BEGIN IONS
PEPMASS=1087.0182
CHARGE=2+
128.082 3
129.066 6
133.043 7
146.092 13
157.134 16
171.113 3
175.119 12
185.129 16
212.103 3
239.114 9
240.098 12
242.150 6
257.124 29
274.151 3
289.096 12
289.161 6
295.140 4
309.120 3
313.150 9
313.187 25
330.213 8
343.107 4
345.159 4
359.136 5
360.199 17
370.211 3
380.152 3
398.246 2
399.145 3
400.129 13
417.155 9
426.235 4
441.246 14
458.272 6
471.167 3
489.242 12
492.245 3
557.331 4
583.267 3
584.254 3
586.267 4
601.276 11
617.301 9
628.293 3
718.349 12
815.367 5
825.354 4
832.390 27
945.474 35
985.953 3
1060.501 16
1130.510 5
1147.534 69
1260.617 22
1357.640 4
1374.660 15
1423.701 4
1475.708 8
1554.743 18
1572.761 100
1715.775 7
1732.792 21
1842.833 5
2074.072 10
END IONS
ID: ALQQC[+57.0215]PTNISDINTQEANR
Assignment confidence: confident, 99%
Modifications: carbamidomethylation on C5; Chemical formula: C87H145N29O34S; Calculated mass: 2172.0229 Da; Explained intensity: 82%; Bond coverage: 17 of 18; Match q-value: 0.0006; Precursor neutral mass: 2172.022 Da; Order not fixed by the main ion series: A1-L2
Matched peaks: 175.119 is y1, 289.161 is y2, 360.199 is y3, 489.242 is y4, 617.301 is y5, 718.349 is y6, 832.390 is y7, 945.474 is y8, 1060.501 is y9, 1147.534 is y10, 1260.617 is y11, 1374.660 is y12, 1475.708 is y13, 1572.761 is y14, 1732.792 is y15, 185.129 is b2, 313.187 is b3, 441.246 is b4, 601.276 is b5, 815.367 is y7-NH3, 1130.510 is y10-NH3, 1357.640 is y12-NH3, 1554.743 is y14-H2O, 1715.775 is y15-NH3, 1842.833 is y16-H2O, 985.953 is y17-H2O++, 583.267 is b5-H2O, 584.254 is b5-NH3, 157.134 is a2, 242.150 is LQ internal, 257.124 is QQ internal, 289.096 is QC[+57.0215] internal, 295.140 is PTN-H2O internal, 313.150 is PTN internal, 359.136 is C[+57.0215]PT internal, 370.211 is LQQ internal, 417.155 is QQC[+57.0215] internal, 426.235 is PTNI internal, 628.293 is PTNISD internal, 133.043 is imm(C(cam))

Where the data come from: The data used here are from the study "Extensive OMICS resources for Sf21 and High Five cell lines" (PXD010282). The study's record names Spodoptera frugiperda and Trichoplusia ni. Proteolysis: trypsin. Where isotope peaks gave a fragment's charge, it was converted to its singly charged m/z.